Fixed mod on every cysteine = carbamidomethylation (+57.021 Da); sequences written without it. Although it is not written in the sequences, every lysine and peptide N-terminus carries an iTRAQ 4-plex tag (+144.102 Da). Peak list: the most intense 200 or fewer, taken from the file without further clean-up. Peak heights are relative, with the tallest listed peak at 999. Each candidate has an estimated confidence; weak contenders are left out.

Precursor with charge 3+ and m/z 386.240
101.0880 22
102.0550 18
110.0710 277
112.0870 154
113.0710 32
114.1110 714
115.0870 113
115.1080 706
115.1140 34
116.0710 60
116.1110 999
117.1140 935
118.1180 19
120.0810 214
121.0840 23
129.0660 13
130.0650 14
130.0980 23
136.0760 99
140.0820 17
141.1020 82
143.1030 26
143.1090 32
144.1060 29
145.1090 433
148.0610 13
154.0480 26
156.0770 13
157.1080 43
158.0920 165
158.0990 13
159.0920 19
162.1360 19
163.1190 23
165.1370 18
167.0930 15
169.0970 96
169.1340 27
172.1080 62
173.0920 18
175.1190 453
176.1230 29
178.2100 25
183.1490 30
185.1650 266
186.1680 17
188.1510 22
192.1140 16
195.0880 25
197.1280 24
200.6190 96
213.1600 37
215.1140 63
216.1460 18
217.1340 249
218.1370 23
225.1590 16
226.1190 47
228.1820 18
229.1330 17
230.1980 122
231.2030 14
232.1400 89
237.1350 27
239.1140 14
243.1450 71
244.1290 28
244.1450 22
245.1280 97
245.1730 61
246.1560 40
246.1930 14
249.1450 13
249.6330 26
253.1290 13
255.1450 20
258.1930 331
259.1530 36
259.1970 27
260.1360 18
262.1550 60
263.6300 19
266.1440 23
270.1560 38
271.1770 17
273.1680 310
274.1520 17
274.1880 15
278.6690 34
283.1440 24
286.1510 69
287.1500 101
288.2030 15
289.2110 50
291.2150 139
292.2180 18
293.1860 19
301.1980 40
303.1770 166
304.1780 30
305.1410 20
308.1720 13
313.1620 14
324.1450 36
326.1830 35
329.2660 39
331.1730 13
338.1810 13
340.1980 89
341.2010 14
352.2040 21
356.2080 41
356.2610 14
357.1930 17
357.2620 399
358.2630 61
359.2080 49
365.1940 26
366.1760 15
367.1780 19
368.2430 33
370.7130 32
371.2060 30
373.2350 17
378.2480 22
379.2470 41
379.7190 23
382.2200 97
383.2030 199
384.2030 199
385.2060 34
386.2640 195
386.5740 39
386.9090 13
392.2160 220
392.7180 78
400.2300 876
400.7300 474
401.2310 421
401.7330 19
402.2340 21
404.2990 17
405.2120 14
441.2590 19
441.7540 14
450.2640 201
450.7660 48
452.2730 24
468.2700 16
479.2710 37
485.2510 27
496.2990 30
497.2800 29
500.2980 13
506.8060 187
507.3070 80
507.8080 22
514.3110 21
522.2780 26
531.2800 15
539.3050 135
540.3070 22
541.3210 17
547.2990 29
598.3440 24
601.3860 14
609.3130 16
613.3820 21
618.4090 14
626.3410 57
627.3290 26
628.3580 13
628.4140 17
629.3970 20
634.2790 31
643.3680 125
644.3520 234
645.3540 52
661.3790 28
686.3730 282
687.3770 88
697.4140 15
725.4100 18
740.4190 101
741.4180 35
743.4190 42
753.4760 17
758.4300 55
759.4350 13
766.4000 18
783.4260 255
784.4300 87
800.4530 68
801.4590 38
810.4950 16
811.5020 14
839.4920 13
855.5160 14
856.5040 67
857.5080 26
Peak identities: imm. R-NH3 at 112.0870; reporter ion at 114.1110; reporter ion at 115.1080; reporter ion at 115.1140; reporter ion at 116.1110; reporter ion at 117.1140; reporter ion M+1 at 118.1180; imm. F at 120.0810; imm. F M+1 at 121.0840; int AG at 129.0660; int PA-CO at 141.1020; intact tag at 145.1090; y1-H2O at 157.1080; y1-NH3 at 158.0920; int PA at 169.0970; int VP-CO at 169.1340; y1 at 175.1190; y1 M+1 at 176.1230; int VP at 197.1280; y4^2 at 200.6190; y2-NH3 at 215.1140; int PF-CO at 217.1340; int PF-CO M+1 at 218.1370; int PAG at 226.1190; a1 at 230.1980; a1 M+1 at 231.2030; y2 at 232.1400; int PF at 245.1280; b1 at 258.1930; b1 M+1 at 259.1970; y5-NH3^2 at 270.1560; y5^2 at 278.6690; y3-NH3 at 286.1510; y3 at 303.1770; int FR at 304.1780; a2 at 329.2660; y6^2 at 352.2040; b2 at 357.2620; b2 M+1 at 358.2630; b5^2 at 379.2470; y4-H2O at 382.2200; y4-NH3 at 383.2030; y7-NH3^2 at 392.2160; y7-NH3^2 M+1 at 392.7180; y4 at 400.2300; int PFR at 401.2310; int PFR M+1 at 402.2340; y8-NH3^2 at 441.7540; y8^2 at 450.2640; y8^2 M+1 at 450.7660; int VPFR at 500.2980; y5-NH3 at 539.3050; y5-NH3 M+1 at 540.3070; b4 at 601.3860; int PFRPAG at 626.3410; y6-NH3 at 686.3730; y6-NH3 M+1 at 687.3770; y7-NH3 at 783.4260; y7-NH3 M+1 at 784.4300; y7 at 800.4530; y7 M+1 at 801.4590
Putative peptide: LVPFRPAGR
P(correct): 99%
Intensity explained: 63% | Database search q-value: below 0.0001 | Neutral mass: 1155.698 Da | Order taken from the database: none

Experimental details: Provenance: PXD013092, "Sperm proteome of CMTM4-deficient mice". Source species: Mus musculus. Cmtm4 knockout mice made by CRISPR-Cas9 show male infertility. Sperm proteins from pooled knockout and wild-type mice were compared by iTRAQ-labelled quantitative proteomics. Experimental condition: material: sperm; itraq mix: Cmtm4 knockout and wild type. Digestion was done with trypsin. MS/MS acquired on Q Exactive.